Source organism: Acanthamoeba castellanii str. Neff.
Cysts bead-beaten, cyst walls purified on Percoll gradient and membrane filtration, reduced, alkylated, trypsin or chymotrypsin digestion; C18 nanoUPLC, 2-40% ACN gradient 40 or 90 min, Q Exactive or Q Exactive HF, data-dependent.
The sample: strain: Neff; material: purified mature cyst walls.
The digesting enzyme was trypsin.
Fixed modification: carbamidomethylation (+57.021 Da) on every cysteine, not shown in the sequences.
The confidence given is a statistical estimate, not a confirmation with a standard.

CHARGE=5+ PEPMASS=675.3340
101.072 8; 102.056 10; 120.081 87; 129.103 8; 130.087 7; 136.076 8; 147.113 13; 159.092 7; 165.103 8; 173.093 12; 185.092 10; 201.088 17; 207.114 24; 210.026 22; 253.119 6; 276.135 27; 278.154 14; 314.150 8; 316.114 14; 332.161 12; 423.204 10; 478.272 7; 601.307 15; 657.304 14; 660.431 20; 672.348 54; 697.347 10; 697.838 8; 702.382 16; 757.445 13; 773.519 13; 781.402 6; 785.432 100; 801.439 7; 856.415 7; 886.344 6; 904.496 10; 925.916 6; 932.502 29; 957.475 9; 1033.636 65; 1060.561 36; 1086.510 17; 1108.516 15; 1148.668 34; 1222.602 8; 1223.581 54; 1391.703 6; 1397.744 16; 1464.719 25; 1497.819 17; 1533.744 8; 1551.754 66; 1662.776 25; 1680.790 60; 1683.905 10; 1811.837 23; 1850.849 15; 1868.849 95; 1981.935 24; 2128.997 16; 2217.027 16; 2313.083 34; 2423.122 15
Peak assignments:
101.072 → imm Q
102.056 → imm E
120.081 → imm F
129.103 → y1-H2O
130.087 → y1-NH3
136.076 → imm Y
147.113 → y1
173.093 → internal-EA-CO
185.092 → internal-PS
201.088 → internal-EA
276.135 → internal-FQ
278.154 → y2
314.150 → internal-PSF-H2O
332.161 → internal-PSF
478.272 → y4
601.307 → b5
672.348 → b6
697.347 → y12(2+)
781.402 → b14(2+)
785.432 → b7
856.415 → y7
925.916 → y17-H2O(2+)
932.502 → b8
957.475 → y8
1060.561 → b9
1086.510 → y9
1108.516 → y20(2+)
1223.581 → y10
1391.703 → b12
1464.719 → y13
1533.744 → y14-H2O
1551.754 → y14
1662.776 → y15-H2O
1680.790 → y15
1811.837 → y16
1850.849 → y17-H2O
1868.849 → y17
1981.935 → y18
2128.997 → y19
2313.083 → y21
2423.122 → y22-H2O
Suggested sequence: FRAPEALFQPSFLGMESAGIHETTYNSIMK
Estimated confidence: 99%
PTMs: none
Theoretical neutral mass: 3371.6319 Da
Mass error: +0.5 ppm
Share of listed intensity explained: 74%
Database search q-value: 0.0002
Neutral mass: 3371.634 Da